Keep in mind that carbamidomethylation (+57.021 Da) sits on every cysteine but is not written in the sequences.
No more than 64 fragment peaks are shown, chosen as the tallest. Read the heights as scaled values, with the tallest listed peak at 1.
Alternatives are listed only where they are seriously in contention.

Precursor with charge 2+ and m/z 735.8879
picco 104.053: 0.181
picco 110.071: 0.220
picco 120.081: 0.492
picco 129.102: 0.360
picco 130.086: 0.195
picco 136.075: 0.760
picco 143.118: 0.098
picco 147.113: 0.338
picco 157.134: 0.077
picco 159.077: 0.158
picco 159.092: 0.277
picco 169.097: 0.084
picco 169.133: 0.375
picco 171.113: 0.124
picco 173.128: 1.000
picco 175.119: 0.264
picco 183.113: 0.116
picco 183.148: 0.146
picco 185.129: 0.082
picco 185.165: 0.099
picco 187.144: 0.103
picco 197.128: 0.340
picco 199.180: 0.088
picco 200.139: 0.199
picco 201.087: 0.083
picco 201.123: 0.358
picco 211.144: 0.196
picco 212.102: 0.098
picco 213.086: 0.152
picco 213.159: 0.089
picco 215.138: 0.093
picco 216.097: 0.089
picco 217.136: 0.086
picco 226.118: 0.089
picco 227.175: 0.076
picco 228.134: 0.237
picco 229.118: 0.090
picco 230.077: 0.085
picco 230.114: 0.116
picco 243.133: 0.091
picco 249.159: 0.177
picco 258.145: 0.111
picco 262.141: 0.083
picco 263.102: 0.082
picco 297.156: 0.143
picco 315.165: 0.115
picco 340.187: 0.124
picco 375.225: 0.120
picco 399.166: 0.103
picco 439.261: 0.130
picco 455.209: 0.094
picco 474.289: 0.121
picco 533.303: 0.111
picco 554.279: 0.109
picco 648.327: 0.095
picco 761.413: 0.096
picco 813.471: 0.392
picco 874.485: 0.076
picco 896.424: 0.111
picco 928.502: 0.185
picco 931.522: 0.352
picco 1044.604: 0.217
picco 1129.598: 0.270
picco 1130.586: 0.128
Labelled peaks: y1-H2O = 129.102, y1-NH3 = 130.086, y1 = 147.113, a2 = 173.128, b2-H2O = 183.113, b2 = 201.123, GN(deam)G internal = 230.077, b3 = 258.145, y2 = 262.141, PLE internal = 340.187, y3 = 375.225, y4 = 474.289, y7 = 813.471, y8 = 928.502
Proposed peptides:
- SLGN(deam)GIDPLEVIDK | fairly confident
Mods: deamidation on N4 | Molecular formula: C64H107N15O24 | Monoisotopic mass: 1469.7613 Da | Precursor mass error: -0.1 ppm | Bonds covered: 8 of 13 | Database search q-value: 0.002 | Precursor neutral mass: 1469.761 Da | Order taken from the database: S1-L2, N4-I6, P8-E10

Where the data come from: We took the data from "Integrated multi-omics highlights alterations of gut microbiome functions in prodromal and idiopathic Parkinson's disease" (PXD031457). Conditions of this sample: organism: human gut metagenome; material: feces. Protease for the digest: trypsin. These spectra were measured on Q Exactive HF.